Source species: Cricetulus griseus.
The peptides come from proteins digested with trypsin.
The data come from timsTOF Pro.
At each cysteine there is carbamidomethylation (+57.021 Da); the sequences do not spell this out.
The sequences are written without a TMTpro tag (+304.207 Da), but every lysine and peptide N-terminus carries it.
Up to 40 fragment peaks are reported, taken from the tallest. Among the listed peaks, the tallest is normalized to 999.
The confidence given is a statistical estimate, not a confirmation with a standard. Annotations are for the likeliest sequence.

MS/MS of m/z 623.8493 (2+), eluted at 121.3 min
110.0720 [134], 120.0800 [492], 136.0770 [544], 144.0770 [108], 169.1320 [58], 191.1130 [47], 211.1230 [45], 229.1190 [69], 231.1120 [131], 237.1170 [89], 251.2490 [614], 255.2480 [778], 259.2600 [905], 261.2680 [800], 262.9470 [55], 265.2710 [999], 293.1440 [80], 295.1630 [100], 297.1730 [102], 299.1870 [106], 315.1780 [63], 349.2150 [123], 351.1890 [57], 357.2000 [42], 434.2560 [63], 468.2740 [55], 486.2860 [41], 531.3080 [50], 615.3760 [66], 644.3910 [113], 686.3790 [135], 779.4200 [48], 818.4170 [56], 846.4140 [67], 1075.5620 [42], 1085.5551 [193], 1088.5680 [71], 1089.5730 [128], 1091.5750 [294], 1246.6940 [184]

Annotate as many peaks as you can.
120.08 = imm F; 136.08 = imm Y; 468.27 = b1; 686.38 = b3; 779.42 = y6; 818.42 = a4; 846.41 = b4; 1246.69 = prec

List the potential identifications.
YFACLLR, probability 0.90

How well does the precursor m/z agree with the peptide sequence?
Theoretical m/z 623.8505; mass error -1.9 ppm.

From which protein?
NADH dehydrogenase [ubiquinone] 1 beta subcomplex subunit 9 (A0A8C2L983), residues 46 to 52 (not unique: other genes encoding it, 1).

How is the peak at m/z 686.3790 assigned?
The ion observed at m/z 686.3790 is b3. It represents the first 3 residues (YFA), charge 1+.

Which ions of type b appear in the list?
b1, b3 and b4.